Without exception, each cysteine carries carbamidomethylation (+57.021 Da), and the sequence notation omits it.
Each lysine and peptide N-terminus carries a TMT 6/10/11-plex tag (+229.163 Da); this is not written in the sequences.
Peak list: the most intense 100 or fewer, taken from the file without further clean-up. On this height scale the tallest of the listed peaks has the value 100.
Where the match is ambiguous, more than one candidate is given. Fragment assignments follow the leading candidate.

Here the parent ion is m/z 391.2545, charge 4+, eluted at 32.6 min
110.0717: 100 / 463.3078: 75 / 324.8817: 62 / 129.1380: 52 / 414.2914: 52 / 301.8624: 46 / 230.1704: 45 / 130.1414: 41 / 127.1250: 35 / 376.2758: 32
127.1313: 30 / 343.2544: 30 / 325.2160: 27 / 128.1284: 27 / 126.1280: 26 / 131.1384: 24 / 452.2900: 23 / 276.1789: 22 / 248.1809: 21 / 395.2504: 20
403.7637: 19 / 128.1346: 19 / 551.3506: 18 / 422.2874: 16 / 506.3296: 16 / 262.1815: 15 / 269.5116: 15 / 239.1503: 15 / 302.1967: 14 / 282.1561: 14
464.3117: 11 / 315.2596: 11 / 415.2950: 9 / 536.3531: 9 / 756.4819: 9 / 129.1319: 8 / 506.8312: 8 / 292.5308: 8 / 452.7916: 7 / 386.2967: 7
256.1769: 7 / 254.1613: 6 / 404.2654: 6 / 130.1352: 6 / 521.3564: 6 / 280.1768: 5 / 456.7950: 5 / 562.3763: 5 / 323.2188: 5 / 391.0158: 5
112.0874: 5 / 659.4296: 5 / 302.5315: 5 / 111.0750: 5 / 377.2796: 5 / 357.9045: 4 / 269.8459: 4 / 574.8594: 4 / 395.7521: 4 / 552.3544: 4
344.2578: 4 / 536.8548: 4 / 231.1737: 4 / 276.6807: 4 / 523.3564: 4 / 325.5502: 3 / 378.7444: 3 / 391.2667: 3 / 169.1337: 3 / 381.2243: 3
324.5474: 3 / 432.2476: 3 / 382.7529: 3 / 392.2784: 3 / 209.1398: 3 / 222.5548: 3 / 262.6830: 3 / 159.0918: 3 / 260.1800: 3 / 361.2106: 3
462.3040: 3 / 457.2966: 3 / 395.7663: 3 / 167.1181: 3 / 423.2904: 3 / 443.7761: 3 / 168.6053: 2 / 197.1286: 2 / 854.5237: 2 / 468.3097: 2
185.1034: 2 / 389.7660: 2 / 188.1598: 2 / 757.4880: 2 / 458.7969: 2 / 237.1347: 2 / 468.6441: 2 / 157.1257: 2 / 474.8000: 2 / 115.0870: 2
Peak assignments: 110.0717 (imm H), 463.3078 (y2), 129.1380 (tag reporter), 414.2914 (b2), 301.8624 (b6³⁺), 230.1704 (cleaved tag), 130.1414 (tag reporter), 127.1250 (tag reporter), 376.2758 (y1), 127.1313 (tag reporter), 343.2544 (b1), 128.1284 (tag reporter), 126.1280 (tag reporter), 131.1384 (tag reporter), 452.2900 (b6²⁺), 276.1789 (b3²⁺), 395.2504 (b5-NH3²⁺), 403.7637 (b5²⁺), 128.1346 (tag reporter), 551.3506 (b3), 506.3296 (y7²⁺), 269.5116 (b5³⁺), 302.1967 (b6³⁺ 13C), 464.3117 (y2 13C), 315.2596 (a1), 415.2950 (b2 13C), 756.4819 (y5), 129.1319 (tag reporter), 506.8312 (y7²⁺ 13C), 452.7916 (b6²⁺ 13C), 386.2967 (a2), 256.1769 (VR internal), 254.1613 (RP internal), 404.2654 (b5²⁺ 13C), 130.1352 (tag reporter), 456.7950 (y6²⁺), 562.3763 (y3), 112.0874 (imm R-NH3), 659.4296 (y4), 302.5315 (b6³⁺ 13C2), 111.0750 (imm H 13C), 377.2796 (y1 13C), 269.8459 (b5³⁺ 13C), 574.8594 (y8²⁺), 395.7521 (b5-NH3²⁺ 13C), 552.3544 (b3 13C), 344.2578 (b1 13C), 231.1737 (cleaved tag 13C), 276.6807 (b3²⁺ 13C), 523.3564 (a3), 378.7444 (y5²⁺), 169.1337 (PV-CO internal), 209.1398 (HV-CO internal), 457.2966 (y6²⁺ 13C), 443.7761 (b6-NH3²⁺), 197.1286 (PV internal), 757.4880 (y5 13C), 237.1347 (HV internal)
ID: LAHVRPPVSK (confidence 99%)
PTMs: only the fixed ones | Monoisotopic mass: 1560.9870 Da | Error: +1.2 ppm | Explained intensity: 77% | Bonds covered: 9 of 9 | Peptide ends: one end was not made by the enzyme

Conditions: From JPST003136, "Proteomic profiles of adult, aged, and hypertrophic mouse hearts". The sample was taken from Mus musculus. Experimental condition: strain: C57BL/6J; material: heart left ventricle. The protease here was trypsin. Acquired on Q Exactive with HCD.